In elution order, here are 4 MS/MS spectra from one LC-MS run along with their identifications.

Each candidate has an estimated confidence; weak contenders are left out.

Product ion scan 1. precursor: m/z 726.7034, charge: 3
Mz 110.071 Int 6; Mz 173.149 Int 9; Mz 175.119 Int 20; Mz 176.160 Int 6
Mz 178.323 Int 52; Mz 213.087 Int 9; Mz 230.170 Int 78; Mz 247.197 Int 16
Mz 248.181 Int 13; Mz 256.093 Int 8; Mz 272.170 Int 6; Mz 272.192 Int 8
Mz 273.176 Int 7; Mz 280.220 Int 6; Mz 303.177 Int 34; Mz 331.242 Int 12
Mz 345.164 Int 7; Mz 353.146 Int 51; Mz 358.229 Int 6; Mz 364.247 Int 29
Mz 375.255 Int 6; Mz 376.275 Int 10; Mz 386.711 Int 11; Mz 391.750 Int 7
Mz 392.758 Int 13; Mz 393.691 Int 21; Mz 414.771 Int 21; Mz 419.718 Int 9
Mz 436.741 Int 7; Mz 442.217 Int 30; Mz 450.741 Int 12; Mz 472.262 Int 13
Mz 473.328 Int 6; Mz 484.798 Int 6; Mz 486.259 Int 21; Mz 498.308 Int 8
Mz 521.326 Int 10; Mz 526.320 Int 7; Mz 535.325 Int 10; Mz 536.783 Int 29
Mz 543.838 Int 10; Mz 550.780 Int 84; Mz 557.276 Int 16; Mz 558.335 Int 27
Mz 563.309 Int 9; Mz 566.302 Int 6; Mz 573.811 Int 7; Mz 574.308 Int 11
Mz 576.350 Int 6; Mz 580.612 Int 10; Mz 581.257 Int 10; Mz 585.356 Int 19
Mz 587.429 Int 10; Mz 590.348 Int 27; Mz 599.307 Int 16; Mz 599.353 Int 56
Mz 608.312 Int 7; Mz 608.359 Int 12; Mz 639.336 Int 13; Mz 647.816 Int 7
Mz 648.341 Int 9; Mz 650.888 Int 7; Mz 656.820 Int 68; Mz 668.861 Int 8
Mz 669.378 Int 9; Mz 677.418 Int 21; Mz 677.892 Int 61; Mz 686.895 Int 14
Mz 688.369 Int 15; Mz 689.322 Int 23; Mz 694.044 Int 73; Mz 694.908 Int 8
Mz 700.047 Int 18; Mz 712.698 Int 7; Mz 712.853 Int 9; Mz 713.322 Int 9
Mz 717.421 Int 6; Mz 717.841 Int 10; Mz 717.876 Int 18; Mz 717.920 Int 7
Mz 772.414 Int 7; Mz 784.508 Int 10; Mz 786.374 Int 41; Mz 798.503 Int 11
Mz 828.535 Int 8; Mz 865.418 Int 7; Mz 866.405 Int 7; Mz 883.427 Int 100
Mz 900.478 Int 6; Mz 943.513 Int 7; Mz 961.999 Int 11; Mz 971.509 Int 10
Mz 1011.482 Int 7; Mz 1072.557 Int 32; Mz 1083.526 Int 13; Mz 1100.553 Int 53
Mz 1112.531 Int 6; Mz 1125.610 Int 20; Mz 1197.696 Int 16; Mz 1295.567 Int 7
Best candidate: (tmt)-K(tmt)AS(ph)GPSTQPPPSSDGAR (prob. 99%)
Matched intensity: 36% | Organism: Mus musculus
Peak identities: y1 (175.119) | cleaved tag (230.170) | y3 (303.177) | y7²⁺ (345.164) | b3-H3PO4²⁺ (364.247) | b4-H3PO4²⁺ (392.758) | y8²⁺ (393.691) | y9²⁺ (442.217) | b6-H3PO4²⁺ (484.798) | b7-H3PO4²⁺ (535.325) | int. PPPSSD (581.257) | b1 (587.429) | b8-H3PO4²⁺ (599.353) | b8-H2O²⁺ (639.336) | b8²⁺ (648.341) | y7 (689.322) | prec-H3PO4³⁺ (694.044) | b4-H3PO4 (784.508) | y8 (786.374) | y9-H2O (865.418) | y9-NH3 (866.405) | y9 (883.427) | y10 (1011.482) | y11 (1112.531) | b8-H3PO4 (1197.696)

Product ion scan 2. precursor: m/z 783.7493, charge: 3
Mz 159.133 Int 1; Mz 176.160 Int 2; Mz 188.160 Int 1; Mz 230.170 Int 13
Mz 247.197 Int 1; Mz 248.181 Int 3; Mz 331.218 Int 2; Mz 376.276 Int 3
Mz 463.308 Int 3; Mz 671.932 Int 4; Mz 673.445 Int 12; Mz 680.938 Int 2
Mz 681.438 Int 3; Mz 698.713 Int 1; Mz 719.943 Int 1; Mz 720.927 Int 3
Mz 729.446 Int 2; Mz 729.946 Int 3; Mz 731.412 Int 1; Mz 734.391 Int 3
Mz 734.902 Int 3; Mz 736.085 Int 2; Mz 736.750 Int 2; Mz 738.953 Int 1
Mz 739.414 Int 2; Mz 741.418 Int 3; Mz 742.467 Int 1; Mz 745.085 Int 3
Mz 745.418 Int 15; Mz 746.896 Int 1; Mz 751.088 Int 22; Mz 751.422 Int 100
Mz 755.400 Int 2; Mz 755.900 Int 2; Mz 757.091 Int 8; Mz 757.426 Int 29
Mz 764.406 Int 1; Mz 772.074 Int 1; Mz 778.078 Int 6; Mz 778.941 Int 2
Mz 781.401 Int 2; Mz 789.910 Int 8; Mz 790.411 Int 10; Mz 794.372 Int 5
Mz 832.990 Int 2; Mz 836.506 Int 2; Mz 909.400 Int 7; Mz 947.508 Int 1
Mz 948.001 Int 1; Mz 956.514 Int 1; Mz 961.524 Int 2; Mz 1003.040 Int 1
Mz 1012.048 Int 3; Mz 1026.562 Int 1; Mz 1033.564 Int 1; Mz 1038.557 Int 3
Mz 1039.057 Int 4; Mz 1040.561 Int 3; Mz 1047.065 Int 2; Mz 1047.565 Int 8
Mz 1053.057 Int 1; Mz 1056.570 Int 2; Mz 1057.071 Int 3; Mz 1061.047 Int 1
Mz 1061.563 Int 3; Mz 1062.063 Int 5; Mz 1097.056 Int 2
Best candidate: (tmt)-TSSSSDDSK(tmt)RS(ph)PLSK(tmt) (prob. 98%)
Matched intensity: 30% | Organism: Mus musculus
Peak identities: cleaved tag (230.170) | b1 (331.218) | y1 (376.276) | y2 (463.308) | y8-H3PO4²⁺ (671.932) | y4 (673.445) | y8²⁺ (720.927) | y9-H3PO4²⁺ (729.446) | y9-H3PO4²⁺+i (729.946) | y5-H3PO4 (742.467) | prec-H3PO4³⁺ (751.088) | b10²⁺ (755.400) | b10²⁺+i (755.900) | prec-NH3³⁺ (778.078) | b11-H3PO4²⁺ (789.910) | b11-H3PO4²⁺+i (790.411) | b6 (794.372) | b7 (909.400)

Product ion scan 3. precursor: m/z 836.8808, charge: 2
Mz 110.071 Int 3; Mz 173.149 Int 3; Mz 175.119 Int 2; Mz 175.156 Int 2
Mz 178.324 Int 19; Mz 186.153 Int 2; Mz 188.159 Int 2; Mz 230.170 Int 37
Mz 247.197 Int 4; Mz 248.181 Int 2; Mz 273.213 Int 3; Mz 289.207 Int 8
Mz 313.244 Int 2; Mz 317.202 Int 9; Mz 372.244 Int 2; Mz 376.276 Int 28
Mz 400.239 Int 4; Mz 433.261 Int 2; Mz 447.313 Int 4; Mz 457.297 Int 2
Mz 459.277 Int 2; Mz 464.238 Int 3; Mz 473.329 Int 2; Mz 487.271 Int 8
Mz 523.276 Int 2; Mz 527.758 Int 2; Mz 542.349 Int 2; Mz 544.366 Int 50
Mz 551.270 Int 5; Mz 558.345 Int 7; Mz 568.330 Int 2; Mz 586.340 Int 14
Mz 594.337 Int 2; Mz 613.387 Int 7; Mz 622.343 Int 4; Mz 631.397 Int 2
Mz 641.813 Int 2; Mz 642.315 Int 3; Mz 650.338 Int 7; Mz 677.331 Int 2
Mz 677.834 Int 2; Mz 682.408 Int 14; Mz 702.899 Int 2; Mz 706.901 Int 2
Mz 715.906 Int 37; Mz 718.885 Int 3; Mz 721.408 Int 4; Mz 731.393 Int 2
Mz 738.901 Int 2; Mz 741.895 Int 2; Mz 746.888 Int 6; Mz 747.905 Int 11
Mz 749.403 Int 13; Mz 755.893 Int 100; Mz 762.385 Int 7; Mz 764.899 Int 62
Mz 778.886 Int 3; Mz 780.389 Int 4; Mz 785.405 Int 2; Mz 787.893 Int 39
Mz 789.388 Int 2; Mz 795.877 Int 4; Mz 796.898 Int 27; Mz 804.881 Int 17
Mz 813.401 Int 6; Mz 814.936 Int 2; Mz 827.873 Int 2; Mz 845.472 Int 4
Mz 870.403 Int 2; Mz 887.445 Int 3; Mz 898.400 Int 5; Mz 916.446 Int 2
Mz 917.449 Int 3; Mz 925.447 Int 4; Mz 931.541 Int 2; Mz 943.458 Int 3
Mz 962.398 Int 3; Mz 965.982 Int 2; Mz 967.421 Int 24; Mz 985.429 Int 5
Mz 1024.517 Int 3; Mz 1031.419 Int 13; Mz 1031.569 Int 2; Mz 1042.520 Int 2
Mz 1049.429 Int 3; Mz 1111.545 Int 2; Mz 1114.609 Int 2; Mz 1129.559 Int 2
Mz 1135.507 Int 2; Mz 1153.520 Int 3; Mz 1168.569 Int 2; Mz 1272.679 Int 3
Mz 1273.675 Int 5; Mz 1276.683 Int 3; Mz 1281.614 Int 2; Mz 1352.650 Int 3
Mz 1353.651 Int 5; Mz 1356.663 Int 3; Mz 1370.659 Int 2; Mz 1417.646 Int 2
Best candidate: (tmt)-SM(ox)SVYC(mmts)S(ph)PAK(tmt) (prob. 99%)
Matched intensity: 40% | Organism: Mus musculus
Peak identities: cleaved tag (230.170) | a1 (289.207) | b1 (317.202) | y1 (376.276) | b2-CH4SO (400.239) | y2 (447.313) | b2 (464.238) | b3-CH4SO (487.271) | a3 (523.276) | y3 (544.366) | b3 (551.270) | b4-CH4SO (586.340) | y4-H3PO4 (613.387) | a4 (622.343) | b4 (650.338) | b5-CH4SO (749.403) | y5-H3PO4 (762.385) | a5 (785.405) | prec-H3PO4²⁺ (787.893) | prec-CH4SO²⁺ (804.881) | b5 (813.401) | prec-H2O²⁺ (827.873) | b6-CH4SO (898.400) | y6-H3PO4 (925.447) | b6 (962.398) | y7-H3PO4 (1024.517) | b7-H3PO4 (1031.419) | y8-H3PO4 (1111.545)

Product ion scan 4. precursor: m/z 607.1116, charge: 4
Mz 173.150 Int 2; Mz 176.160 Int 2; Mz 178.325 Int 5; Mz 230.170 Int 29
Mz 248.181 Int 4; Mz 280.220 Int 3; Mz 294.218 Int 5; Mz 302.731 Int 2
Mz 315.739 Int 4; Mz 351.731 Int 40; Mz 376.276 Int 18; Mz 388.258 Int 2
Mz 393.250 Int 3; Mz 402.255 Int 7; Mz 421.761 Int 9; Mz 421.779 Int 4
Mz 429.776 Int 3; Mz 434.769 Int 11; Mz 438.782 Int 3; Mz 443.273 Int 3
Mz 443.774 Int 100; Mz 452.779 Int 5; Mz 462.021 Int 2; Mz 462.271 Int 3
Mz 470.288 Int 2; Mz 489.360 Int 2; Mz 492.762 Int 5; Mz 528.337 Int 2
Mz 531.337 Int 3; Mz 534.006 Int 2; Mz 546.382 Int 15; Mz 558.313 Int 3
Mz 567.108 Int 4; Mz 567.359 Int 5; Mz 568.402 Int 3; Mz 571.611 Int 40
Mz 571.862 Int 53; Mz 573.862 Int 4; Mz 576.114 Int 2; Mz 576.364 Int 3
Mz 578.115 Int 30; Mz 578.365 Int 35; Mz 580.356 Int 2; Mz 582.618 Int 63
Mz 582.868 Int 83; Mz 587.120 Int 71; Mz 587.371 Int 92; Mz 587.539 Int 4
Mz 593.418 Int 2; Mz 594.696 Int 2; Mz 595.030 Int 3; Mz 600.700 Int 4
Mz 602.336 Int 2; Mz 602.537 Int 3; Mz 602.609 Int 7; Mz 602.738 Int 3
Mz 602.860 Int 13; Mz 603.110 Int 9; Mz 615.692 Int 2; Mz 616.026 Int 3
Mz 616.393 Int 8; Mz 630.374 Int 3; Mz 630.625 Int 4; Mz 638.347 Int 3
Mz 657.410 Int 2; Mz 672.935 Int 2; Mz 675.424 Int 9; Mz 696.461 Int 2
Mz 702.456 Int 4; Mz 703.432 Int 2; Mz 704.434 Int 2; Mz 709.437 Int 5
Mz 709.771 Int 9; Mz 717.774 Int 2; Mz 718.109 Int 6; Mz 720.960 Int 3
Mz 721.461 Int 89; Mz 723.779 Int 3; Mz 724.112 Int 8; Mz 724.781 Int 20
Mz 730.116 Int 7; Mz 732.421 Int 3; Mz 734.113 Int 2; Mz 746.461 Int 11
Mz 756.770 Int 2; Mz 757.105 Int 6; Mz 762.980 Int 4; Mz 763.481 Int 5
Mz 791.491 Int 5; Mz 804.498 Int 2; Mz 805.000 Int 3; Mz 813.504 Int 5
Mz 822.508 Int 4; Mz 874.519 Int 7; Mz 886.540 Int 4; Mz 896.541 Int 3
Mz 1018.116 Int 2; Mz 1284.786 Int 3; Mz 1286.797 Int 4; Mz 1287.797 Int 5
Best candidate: (tmt)-K(tmt)DTT(ph)PIK(tmt)QAEGIK(tmt) (prob. 98%)
Matched intensity: 49% | Organism: Mus musculus
Peak identities: cleaved tag (230.170) | b1²⁺ (294.218) | b2²⁺ (351.731) | y1 (376.276) | b3-H2O²⁺ (393.250) | b3²⁺ (402.255) | b4-H3PO4²⁺ (443.774) | y2 (489.360) | b4²⁺ (492.762) | y3 (546.382) | int. PIK(tmt) (568.402) | prec-H3PO4⁴⁺ (582.618) | prec-H3PO4⁴⁺+i (582.868) | prec-H2O⁴⁺ (602.609) | prec-NH3⁴⁺ (602.860) | prec-NH3⁴⁺+i (603.110) | y7²⁺ (616.393) | y4-H2O (657.410) | y8²⁺ (672.935) | y4 (675.424) | int. PIK(tmt)Q (696.461) | b2 (702.456) | y9²⁺ (721.461) | y5 (746.461) | y10-H3PO4²⁺ (762.980) | y10-H3PO4²⁺+i (763.481) | y11-H3PO4²⁺ (813.504) | y6 (874.519) | b4-H3PO4 (886.540) | int. PIK(tmt)QAE (896.541)

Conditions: The biological source of the sample is Mus musculus. Sample conditions: strain: C57BL/6J; material: quadriceps muscle; extract: TiO2 phosphopeptide enrichment (acetyl-lysine flow-through); sex: male; mixed groups: young, aged, aged + Corylin, pooled reference. enzyme=trypsin. Data were collected on Orbitrap Fusion Lumos.